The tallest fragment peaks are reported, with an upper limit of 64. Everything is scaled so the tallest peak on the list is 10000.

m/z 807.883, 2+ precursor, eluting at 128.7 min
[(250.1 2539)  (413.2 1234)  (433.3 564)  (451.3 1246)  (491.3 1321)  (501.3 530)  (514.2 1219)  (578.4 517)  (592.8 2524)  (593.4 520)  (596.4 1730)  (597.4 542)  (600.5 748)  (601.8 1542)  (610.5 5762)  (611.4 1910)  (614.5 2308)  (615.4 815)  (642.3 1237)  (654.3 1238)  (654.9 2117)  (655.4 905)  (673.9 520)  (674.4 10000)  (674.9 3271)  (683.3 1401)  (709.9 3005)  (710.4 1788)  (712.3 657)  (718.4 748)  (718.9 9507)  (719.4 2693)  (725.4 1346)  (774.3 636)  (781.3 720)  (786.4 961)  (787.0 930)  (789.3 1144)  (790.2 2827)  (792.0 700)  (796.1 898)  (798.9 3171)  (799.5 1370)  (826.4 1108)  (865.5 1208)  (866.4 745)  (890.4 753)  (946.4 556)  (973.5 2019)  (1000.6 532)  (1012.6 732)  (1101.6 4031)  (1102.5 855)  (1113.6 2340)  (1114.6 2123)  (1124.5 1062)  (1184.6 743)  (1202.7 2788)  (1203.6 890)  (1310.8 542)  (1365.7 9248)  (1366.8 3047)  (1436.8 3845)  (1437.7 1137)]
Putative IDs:
- [+304.2071]-WSFTFQTYAC[+57.0215]: secure, 99%
Modified residues: a TMTpro tag on the N-terminus and carbamidomethylation on C10
Calculated monoisotopic mass: 1613.7509 Da
Matched intensity: 37%
Order not fixed by the main ion series: none
Peaks accounted for:
[(250.1 2539)[y2]  (413.2 1234)[y3]  (433.3 564)[?]  (451.3 1246)[?]  (491.3 1321)[b1]  (501.3 530)[?]  (514.2 1219)[y4]  (578.4 517)[b2]  (592.8 2524)[?]  (593.4 520)[?]  (596.4 1730)[?]  (597.4 542)[?]  (600.5 748)[?]  (601.8 1542)[?]  (610.5 5762)[?]  (611.4 1910)[?]  (614.5 2308)[?]  (615.4 815)[?]  (642.3 1237)[y5]  (654.3 1238)[?]  (654.9 2117)[?]  (655.4 905)[?]  (673.9 520)[?]  (674.4 10000)[?]  (674.9 3271)[?]  (683.3 1401)[?]  (709.9 3005)[?]  (710.4 1788)[?]  (712.3 657)[?]  (718.4 748)[?]  (718.9 9507)[?]  (719.4 2693)[?]  (725.4 1346)[b3]  (774.3 636)[?]  (781.3 720)[?]  (786.4 961)[?]  (787.0 930)[?]  (789.3 1144)[y6]  (790.2 2827)[?]  (792.0 700)[?]  (796.1 898)[?]  (798.9 3171)[precursor-18^2]  (799.5 1370)[?]  (826.4 1108)[b4]  (865.5 1208)[?]  (866.4 745)[?]  (890.4 753)[y7]  (946.4 556)[?]  (973.5 2019)[b5]  (1000.6 532)[?]  (1012.6 732)[?]  (1101.6 4031)[b6]  (1102.5 855)[b6 iso1]  (1113.6 2340)[?]  (1114.6 2123)[?]  (1124.5 1062)[y9]  (1184.6 743)[b7-18]  (1202.7 2788)[b7]  (1203.6 890)[b7 iso1]  (1310.8 542)[?]  (1365.7 9248)[b8]  (1366.8 3047)[b8 iso1]  (1436.8 3845)[b9]  (1437.7 1137)[b9 iso1]]

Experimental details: Source species: Homo sapiens. enzyme=trypsin. Fragmented using CID. Fragment tolerance: 0.5 m/z.